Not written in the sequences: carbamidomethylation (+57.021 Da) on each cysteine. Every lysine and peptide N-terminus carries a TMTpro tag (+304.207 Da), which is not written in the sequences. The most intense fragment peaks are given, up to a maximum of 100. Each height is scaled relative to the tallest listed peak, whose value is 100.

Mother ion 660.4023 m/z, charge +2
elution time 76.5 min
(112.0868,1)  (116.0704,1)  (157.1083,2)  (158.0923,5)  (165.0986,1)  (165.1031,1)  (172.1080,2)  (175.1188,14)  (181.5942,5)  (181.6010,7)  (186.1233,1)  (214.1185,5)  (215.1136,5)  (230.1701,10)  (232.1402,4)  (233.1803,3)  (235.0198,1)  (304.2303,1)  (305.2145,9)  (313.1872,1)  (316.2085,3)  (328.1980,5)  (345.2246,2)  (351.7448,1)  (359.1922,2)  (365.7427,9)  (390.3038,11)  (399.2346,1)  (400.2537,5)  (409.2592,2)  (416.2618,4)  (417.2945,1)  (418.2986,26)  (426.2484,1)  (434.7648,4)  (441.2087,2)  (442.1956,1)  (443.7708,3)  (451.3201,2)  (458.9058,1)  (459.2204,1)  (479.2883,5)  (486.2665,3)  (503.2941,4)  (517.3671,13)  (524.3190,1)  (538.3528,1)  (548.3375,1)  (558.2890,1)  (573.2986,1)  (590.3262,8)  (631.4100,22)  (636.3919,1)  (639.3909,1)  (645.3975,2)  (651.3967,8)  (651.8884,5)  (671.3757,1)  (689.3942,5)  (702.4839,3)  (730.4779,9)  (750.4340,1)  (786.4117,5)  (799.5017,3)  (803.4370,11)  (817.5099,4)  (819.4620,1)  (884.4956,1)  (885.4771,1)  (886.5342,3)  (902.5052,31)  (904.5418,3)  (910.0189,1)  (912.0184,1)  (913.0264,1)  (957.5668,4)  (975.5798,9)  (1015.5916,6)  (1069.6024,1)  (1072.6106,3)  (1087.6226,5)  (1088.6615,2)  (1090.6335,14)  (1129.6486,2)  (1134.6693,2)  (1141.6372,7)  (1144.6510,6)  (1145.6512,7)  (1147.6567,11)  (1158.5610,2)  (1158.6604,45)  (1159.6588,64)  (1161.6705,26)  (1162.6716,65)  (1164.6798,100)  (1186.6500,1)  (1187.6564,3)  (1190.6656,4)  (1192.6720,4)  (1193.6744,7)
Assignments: y1 175.1188; y2 232.1402; y3 345.2246; y4 416.2618; y5 503.2941; y6 590.3262; y7 689.3942; y8 803.4370; y9 902.5052; b1 418.2986; b2 517.3671; b3 631.4100; b4 730.4779; b5 817.5099; b6 904.5418; b7 975.5798; b8 1088.6615; y1-H2O 157.1083; y1-NH3 158.0923; y2-NH3 215.1136; y3-NH3 328.1980; y4-NH3 399.2346; y5-NH3 486.2665; y6-NH3 573.2986; y8-NH3 786.4117; y9-H2O 884.4956; y9-NH3 885.4771; b5-H2O 799.5017; b6-H2O 886.5342; b7-H2O 957.5668; a1 390.3038; a4 702.4839; precursor-H2O^2 651.3967; precursor-NH3^2 651.8884; internal-VNV 313.1872; internal-SSAL 359.1922; imm(R-NH3) 112.0868; intact tag 305.2145
Matches:
1. IVNVSSALGR (very strong)
Modified residues: only the fixed ones; Formula: C51[13C]7H103N15[15N]2O17; Calculated monoisotopic mass: 1318.7893 Da; Share of listed intensity explained: 34%; Backbone bonds with an ion: 9 of 9; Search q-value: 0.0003; Taxon: Mus musculus; Observed mass: 1318.790 Da

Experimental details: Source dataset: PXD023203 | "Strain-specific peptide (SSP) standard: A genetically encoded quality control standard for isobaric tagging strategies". This one is from Mus musculus. Sample details: material: liver; mixed channels: liver from 8 mouse strains (129S1/SvImJ, A/J, C57BL/6J, CAST/EiJ, NOD/ShiLtJ, NZO/HlLtJ, PWK/PhJ, WSB/EiJ). The proteins had been digested by trypsin. Acquisition: HCD on Orbitrap Eclipse.